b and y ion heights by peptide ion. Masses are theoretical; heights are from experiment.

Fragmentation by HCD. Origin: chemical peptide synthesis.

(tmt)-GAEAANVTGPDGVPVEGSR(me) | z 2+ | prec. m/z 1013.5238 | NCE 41
189.1346 38 y(1)
276.1666 5 y(2)
287.1917 35 b(1)
333.1881 48 y(3)
358.2288 40 b(2)
462.2307 7 y(4)
487.2714 100 b(3)
558.3085 76 b(4)
561.2991 3 y(5)
629.3456 59 b(5)
642.3331 3 y(13)++
658.3519 30 y(6)
743.3885 92 b(6)
757.4203 3 y(7)
814.4418 96 y(8)
842.4570 26 b(7)
929.4687 2 y(9)
943.5046 14 b(8)
1000.5261 9 b(9)
1026.5215 4 y(10)
1083.5430 10 y(11)
1184.5906 9 y(12)
1212.6058 5 b(11)
1269.6273 4 b(12)
1283.6591 4 y(13)
1368.6957 2 b(13)
1397.7019 2 y(14)
1468.7390 2 y(15)
1539.7761 3 y(16)

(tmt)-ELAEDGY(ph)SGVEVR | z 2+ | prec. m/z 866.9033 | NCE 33
175.1190 57 y(1)
274.1874 93 y(2)
359.2128 66 b(1)
403.2299 20 y(3)
472.2969 41 b(2)
502.2984 7 y(4)
543.3340 32 b(3)
559.3198 7 y(5)
646.3519 7 y(6)
672.3766 32 b(4)
787.4035 100 b(5)
844.4250 13 b(6)
889.3815 2 y(7)
946.4030 86 y(8)
1061.4299 16 y(9)
1087.4546 10 b(7)
1174.4867 5 b(8)
1190.4725 9 y(10)
1231.5082 12 b(9)
1261.5096 20 y(11)
1330.5765 14 b(10)
1374.5938 18 y(12)
1459.6191 28 b(11)
1558.6875 11 b(12)

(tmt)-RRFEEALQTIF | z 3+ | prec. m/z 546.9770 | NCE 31
166.0863 32 y(1)
279.1703 5 y(2)
409.7454 3 b(4)++
474.2667 5 b(5)++
509.7852 9 b(6)++
566.3273 34 b(7)++
630.3565 85 b(8)++
680.8804 100 b(9)++
737.4224 20 b(10)++

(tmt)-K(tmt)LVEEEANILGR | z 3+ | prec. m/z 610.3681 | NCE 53
175.1190 100 y(1)
232.1404 33 y(2)
294.2177 83 b(1)++
345.2245 27 y(3)
350.7597 61 b(2)++
400.2939 42 b(3)++
458.3085 14 y(4)
464.8152 71 b(4)++
529.3365 70 b(5)++
572.3515 10 y(5)
587.4281 30 b(1)
593.8578 50 b(6)++
629.3764 7 b(7)++
643.3886 20 y(6)
686.3978 4 b(8)++
700.5121 10 b(2)
772.4312 11 y(7)
799.5806 5 b(3)
928.6232 8 b(4)
1057.6658 5 b(5)
1129.5848 4 y(10)
1186.7084 4 b(6)
1242.6688 3 y(11)

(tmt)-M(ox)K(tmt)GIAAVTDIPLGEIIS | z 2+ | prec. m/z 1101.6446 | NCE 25
219.1339 1 y(2)
518.2820 1 y(5)
623.8833 2 b(8)++
681.3968 28 b(9)++
728.4189 68 y(7)
737.9388 64 b(10)++
786.4652 8 b(11)++
841.5029 12 y(8)
843.0072 27 b(12)++
871.5179 10 b(13)++
936.0392 72 b(14)++
975.6061 2 b(5)
992.5813 100 b(15)++
1046.6433 4 b(6)
1049.1233 90 b(16)++
1057.5775 2 y(10)
1145.7117 7 b(7)
1246.7594 2 b(8)
1361.7863 8 b(9)
1474.8704 28 b(10)

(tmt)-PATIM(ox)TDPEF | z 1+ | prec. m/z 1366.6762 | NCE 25
392.1816 3 y(3)
398.2601 9 b(2)
499.3078 14 b(3)
612.3918 25 b(4)
759.4272 12 b(5)
860.4749 10 b(6)
975.5018 100 b(7)
1201.5972 9 b(9)

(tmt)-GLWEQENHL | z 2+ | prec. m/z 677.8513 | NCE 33
269.1608 100 y(2)
287.1917 10 b(1)
383.2037 29 y(3)
400.2757 31 b(2)
512.2463 9 y(4)
586.3550 38 b(3)
612.3040 60 b(8)++
640.3049 6 y(5)
715.3976 55 b(4)
769.3475 3 y(6)
843.4562 34 b(5)
972.4988 50 b(6)
1068.5109 4 y(8)
1086.5417 85 b(7)